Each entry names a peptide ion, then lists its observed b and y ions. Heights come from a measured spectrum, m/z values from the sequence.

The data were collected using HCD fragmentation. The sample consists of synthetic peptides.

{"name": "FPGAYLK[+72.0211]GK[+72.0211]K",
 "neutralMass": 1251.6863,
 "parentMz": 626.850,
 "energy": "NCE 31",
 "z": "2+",
 "masses": [147.113, 245.128, 302.150, 347.229, 373.187, 404.250, 504.790, 536.250, 553.316, 604.366, 717.451, 849.451, 880.514, 906.472, 951.551, 1008.572, 1105.625],
 "heights": [40, 18, 12, 2, 13, 18, 7, 2, 100, 32, 18, 1, 15, 1, 14, 38, 8],
 "ion": ["y1+", "b2+", "b3+", "y2+", "b4+", "y3+", "y8++", "b5+", "y9++", "y4+", "y5+", "b7+", "y6+", "b8+", "y7+", "y8+", "y9+"]}

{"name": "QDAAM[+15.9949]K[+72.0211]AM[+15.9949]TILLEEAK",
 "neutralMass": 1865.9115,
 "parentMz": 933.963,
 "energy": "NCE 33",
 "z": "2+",
 "masses": [147.113, 218.150, 244.093, 315.130, 347.193, 386.167, 476.235, 533.202, 589.319, 702.403, 815.487, 916.535, 1063.570, 1134.608, 1334.724, 1552.796],
 "heights": [47, 80, 71, 79, 51, 38, 79, 37, 100, 99, 31, 52, 53, 95, 48, 7],
 "ion": ["y1+", "y2+", "b2+", "b3+", "y3+", "b4+", "y4+", "b5+", "y5+", "y6+", "y7+", "y8+", "y9+", "y10+", "y11+", "y13+"]}

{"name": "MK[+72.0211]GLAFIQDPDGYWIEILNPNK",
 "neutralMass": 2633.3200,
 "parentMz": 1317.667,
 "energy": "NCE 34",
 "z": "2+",
 "masses": [147.113, 332.164, 358.208, 389.185, 502.269],
 "heights": [18, 41, 59, 100, 22],
 "ion": ["y1+", "b2+", "y3+", "b3+", "b4+"]}